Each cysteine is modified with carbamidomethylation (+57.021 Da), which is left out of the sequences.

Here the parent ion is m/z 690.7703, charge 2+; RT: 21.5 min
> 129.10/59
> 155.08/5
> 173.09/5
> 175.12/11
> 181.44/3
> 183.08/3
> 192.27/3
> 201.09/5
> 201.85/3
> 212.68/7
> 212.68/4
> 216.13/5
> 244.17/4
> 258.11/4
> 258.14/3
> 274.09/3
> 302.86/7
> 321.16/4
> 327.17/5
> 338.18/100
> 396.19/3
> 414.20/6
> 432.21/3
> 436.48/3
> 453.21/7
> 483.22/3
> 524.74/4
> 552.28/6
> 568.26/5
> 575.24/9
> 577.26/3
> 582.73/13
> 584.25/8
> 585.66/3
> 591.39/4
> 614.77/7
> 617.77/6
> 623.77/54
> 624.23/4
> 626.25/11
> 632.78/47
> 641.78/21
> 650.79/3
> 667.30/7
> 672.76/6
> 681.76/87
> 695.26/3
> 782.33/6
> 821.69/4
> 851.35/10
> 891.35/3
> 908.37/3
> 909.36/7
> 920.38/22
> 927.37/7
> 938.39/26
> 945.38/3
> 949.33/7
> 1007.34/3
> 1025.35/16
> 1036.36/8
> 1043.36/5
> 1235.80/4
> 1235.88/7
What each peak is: 175.12 y1, 338.18 y2, 453.21 y3, 552.28 y4, 667.30 y5, 782.33 y6, 949.33 y7, 1036.36 y8, 582.73 y9²⁺, 626.25 y10²⁺, 432.21 b4, 1043.36 b9, 321.16 y2-NH3, 851.35 y7-H3PO4, 938.39 y8-H3PO4, 577.26 y10-H3PO4²⁺, 327.17 b3-H2O, 414.20 b4-H2O, 945.38 b9-H3PO4, 1025.35 b9-H2O, 641.78 prec-H3PO4²⁺, 681.76 prec-H2O²⁺, 216.13 int SK
Matches:
- ESKSS(ph)DDVDYR (0.99)
PTMs: phosphorylation on S5; Molecular formula: C52H82N15O27P; Calculated mass: 1379.5242 Da; Precursor error: +1.3 ppm; Backbone bonds with an ion: 10 of 10; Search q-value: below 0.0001; Residues the ladder does not order: none

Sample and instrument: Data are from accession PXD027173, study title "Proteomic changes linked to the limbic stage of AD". The sample comes from Homo sapiens. Sample conditions: material: brain tissue, entorhinal cortex; clinical group: Alzheimer's disease (Braak stage III-IV); extract: Fe(III)-IMAC phosphopeptide enrichment. Digestion enzyme: trypsin. Fragmentation by HCD; spectra measured on Q Exactive HF.